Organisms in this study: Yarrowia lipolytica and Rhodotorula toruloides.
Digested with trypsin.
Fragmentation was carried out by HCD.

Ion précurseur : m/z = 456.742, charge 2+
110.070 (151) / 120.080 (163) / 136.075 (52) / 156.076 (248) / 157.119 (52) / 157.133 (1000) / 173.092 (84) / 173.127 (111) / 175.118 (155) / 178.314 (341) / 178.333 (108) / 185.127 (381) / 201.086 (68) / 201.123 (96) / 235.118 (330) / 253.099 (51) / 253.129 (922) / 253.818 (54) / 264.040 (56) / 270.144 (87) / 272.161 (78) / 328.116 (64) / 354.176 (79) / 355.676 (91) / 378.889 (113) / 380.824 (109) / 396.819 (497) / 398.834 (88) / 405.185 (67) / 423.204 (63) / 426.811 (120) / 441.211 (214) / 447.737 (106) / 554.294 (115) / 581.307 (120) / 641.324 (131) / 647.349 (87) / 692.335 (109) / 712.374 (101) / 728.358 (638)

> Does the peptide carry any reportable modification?
No.

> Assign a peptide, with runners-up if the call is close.
ALSSLSTPH
ID confidence: firm, 99%
Next best: none in contention

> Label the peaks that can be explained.
H immonium at 110.070, y1 at 156.076, a2 at 157.133, int. LS-28 at 173.127, b2 at 185.127, int. LS at 201.123, y2-18 at 235.118, y2 at 253.129, b3 at 272.161, y3 at 354.176, y7-18^2+ at 355.676, y4-18 at 423.204, y4 at 441.211, p-18^2+ at 447.737, y5 at 554.294, y6 at 641.324, y7 at 728.358

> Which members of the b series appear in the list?
b2 and b3.

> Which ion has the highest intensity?
m/z 157.133 corresponds to a2, i.e. the first 2 residues (AL), charge 1+, minus CO.

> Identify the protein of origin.
isoleucine--tRNA ligase (FGENESH: predicted gene_7.413, A0A0K3CHQ3, Rhodotorula toruloides), residues 151 to 159.